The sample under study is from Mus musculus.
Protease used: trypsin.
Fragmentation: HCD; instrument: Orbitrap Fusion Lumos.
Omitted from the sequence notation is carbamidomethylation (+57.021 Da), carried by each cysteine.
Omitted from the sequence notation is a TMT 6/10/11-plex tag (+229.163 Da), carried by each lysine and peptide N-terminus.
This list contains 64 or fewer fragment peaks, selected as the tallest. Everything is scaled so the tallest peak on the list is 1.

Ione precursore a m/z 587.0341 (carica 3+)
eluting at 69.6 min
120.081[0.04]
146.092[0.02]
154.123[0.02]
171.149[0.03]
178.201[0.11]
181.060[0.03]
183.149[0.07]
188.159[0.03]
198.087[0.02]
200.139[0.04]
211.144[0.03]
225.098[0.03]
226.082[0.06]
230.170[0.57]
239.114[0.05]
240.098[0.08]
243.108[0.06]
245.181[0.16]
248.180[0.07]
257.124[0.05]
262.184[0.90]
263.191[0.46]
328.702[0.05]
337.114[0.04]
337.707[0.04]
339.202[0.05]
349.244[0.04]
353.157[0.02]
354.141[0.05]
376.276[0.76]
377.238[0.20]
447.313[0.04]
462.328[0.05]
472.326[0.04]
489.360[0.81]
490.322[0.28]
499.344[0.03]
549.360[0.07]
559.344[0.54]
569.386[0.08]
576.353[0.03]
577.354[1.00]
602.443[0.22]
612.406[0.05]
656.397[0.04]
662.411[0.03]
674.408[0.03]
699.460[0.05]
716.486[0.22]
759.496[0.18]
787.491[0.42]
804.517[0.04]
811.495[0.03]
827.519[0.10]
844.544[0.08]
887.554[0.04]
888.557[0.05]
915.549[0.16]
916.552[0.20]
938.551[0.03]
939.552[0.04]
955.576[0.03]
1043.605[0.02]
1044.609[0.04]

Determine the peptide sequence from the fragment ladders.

From precursor m/z 587.0341 and charge 3+, the neutral mass comes to 1758.080 Da.

From the C-terminus, the y series, with water plus one proton (19.018) as its origin:
y1 376.276: +357.258 = K(+229.16)
y2 489.360: +113.084 = L/I
y3 602.443: +113.083 = L/I
y4 716.486: +114.043 = N
y5 844.544: +128.058 = Q
From the final y ion to the full peptide (MH+): 914.54 = a gap (residues unknown)

b series, N-terminal end first, starting from the mass of a proton (1.007):
b1 377.238: +376.231 = F with the terminal +229.16
b2 490.322: +113.084 = L/I
b3 577.354: +87.032 = S
b4 674.408: +97.054 = P
b5 787.491: +113.083 = L/I
b6 915.549: +128.058 = Q
b7 1043.605: +128.056 = Q

The matching peptide is FLSPLQQNLLK; 1758.081 Da is its calculated mass. Note that the steps do not separate L from I.

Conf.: 99%
Ions assigned:
- 577.354: b3
- 489.360: y2
- 376.276: y1
- 230.170: tag ion
- 559.344: b3-H2O
- 787.491: b5
- 490.322: b2
- 716.486: y4
- 602.443: y3
- 377.238: b1
- 759.496: a5
- 915.549: b6
- 245.181: y2 2+
- 827.519: y5-NH3
- 844.544: y5
- 549.360: a3
- 183.149: int. PL-CO
- 243.108: int. QN
- 339.202: int. PLQ
- 257.124: int. QQ
- 462.328: a2
- 699.460: y4-NH3
- 120.081: immonium F
- 349.244: a1
- 887.554: a6
- 656.397: b4-H2O
- 955.576: y6-NH3
- 674.408: b4
- 211.144: int. PL
- 1043.605: b7